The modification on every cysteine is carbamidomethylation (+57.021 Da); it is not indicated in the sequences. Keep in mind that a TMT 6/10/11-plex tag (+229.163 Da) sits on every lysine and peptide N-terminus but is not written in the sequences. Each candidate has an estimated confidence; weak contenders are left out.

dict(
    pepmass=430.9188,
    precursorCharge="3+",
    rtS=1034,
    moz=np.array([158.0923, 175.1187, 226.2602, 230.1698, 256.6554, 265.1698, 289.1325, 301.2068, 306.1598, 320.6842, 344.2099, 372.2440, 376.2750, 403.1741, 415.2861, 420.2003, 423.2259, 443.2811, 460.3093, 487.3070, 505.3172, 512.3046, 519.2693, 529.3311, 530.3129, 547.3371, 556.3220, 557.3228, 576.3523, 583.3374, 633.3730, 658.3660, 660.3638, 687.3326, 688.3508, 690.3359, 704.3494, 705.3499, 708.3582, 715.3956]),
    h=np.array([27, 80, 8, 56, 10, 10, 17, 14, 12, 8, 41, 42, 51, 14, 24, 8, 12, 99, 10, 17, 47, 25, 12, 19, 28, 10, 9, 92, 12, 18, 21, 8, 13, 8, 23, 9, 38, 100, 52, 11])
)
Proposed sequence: AAASQGAEK
Probability correct: 99%
Alternative assignments: -
Mods: only the fixed ones
Monoisotopic mass: 1289.7345 Da
Error: +0.0 ppm
Cleavages seen: 8 of 8
Observed mass: 1289.735 Da
Order not shown by the fragments: none
Identified fragments: 230.1698: whole tag, 301.2068: b(1), 372.2440: b(2), 376.2750: y(1), 415.2861: a(3), 443.2811: b(3), 487.3070: y(2)-H2O, 505.3172: y(2), 512.3046: b(4)-H2O, 530.3129: b(4), 576.3523: y(3), 633.3730: y(4), 658.3660: b(5), 715.3956: b(6)

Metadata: The sample derives from Homo sapiens. Sample details: strain: SaOS-2; material: osteosarcoma cells; tmt mix: MST4 overexpression and empty vector control, three replicates each. Digestion protease: trypsin. The instrument in this experiment was Orbitrap Fusion; ions were fragmented by HCD.